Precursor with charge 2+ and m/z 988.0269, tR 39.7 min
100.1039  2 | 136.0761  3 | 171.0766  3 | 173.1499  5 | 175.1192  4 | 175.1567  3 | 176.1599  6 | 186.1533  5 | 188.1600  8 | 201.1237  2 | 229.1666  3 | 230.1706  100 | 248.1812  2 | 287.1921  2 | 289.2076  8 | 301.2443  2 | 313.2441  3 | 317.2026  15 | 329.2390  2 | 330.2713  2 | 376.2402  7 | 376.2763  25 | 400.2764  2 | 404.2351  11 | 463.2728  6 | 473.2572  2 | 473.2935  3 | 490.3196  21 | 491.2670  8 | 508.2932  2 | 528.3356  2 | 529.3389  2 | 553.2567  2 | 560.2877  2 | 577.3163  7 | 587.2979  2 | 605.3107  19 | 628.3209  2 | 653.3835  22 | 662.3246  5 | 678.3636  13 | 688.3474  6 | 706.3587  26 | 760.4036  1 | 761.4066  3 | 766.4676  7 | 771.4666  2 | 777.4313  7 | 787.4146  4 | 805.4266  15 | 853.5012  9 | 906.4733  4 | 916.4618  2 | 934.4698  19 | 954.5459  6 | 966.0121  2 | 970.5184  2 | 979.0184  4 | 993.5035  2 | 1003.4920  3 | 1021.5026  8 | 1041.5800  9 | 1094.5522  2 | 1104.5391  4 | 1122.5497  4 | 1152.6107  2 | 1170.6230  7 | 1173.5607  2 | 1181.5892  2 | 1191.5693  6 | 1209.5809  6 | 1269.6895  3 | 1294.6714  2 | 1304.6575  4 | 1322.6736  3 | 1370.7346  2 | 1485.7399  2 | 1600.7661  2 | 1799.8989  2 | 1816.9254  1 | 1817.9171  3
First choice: [+229.1629]-SSSNTVESTSLYNK[+229.1629]
Chance of being right: 99%
Modified residues: a TMT 6/10/11-plex tag on the N-terminus and a TMT 6/10/11-plex tag on K14 | Elemental formula: C78[13C]8H141N19[15N]2O31 | Calculated monoisotopic mass: 1974.0311 Da | Error: +4.1 ppm | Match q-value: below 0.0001 | Protein match: Bifunctional glutamate/proline--tRNA ligase (Eprs1, Q8CGC7) | Residues: 816-829 | Organism: Mus musculus | Order taken from the database: none
Peak identities:
136.0761  immonium Y
201.1237  internal TV
230.1706  tag ion
289.2076  a1
317.2026  b1
376.2402  a2
376.2763  y1
404.2351  b2
463.2728  a3
473.2572  b3-H2O
473.2935  y2-NH3
490.3196  y2
491.2670  b3
577.3163  a4
587.2979  b4-H2O
605.3107  b4
653.3835  y3
678.3636  a5
688.3474  b5-H2O
706.3587  b5
766.4676  y4
777.4313  a6
787.4146  b6-H2O
805.4266  b6
853.5012  y5
906.4733  a7
916.4618  b7-H2O
934.4698  b7
954.5459  y6
979.0184  p-H2O++
993.5035  a8
1003.4920  b8-H2O
1021.5026  b8
1041.5800  y7
1094.5522  a9
1104.5391  b9-H2O
1122.5497  b9
1152.6107  y8-H2O
1170.6230  y8
1181.5892  a10
1191.5693  b10-H2O
1209.5809  b10
1269.6895  y9
1294.6714  a11
1304.6575  b11-H2O
1322.6736  b11
1370.7346  y10
1485.7399  b12

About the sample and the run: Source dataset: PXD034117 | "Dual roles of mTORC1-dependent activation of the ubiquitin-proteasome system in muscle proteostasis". Organism(s): Mus musculus. The protein sample was treated with trypsin for digestion. Instrument used: Q Exactive HF.